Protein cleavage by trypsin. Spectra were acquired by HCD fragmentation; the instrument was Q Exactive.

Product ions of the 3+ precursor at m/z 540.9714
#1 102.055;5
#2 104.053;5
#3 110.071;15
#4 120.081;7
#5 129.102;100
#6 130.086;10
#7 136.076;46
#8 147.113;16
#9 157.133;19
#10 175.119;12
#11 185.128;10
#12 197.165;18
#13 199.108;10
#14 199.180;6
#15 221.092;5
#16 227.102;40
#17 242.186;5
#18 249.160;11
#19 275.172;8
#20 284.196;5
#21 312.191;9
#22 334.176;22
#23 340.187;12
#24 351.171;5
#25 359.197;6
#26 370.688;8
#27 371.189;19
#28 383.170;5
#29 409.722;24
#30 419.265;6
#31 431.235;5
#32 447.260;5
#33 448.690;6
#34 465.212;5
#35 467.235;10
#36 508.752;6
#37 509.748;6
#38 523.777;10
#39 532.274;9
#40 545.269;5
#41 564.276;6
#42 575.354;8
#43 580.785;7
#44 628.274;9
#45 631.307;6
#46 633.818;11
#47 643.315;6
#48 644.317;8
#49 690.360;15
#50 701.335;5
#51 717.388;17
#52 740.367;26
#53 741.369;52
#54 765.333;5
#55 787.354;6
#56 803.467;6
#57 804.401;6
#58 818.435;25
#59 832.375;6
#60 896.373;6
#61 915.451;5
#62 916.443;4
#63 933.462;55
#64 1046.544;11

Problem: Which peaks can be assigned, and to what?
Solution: 147.113 = y1+ +K, 275.172 = y3+ +GA, 532.274 = y5+ +QE, 717.388 = y7+ +GK, 359.197 = y7++, 818.435 = y8+ +T, 409.722 = y8++, 933.462 = y9+ +N(+0.98), 467.235 = y9++, 1046.544 = y10+ +I, 523.777 = y10++, 633.818 = y12++ +GY, 690.360 = y13++ +L, 242.186 = b2+ +KI, 575.354 = b5+ +LGY, 803.467 = b7+ +IN(+0.98), 129.102 = y1-H2O+, 130.086 = y1-NH3+, 915.451 = y9-H2O+, 916.443 = y9-NH3+, 284.196 = ILG internal, 334.176 = LGY internal, 447.260 = ILGY internal, 102.055 = imm. E, 136.076 = imm. Y

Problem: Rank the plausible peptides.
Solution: KILGYIN(+0.98)TGKQEGAK (confidence 99%)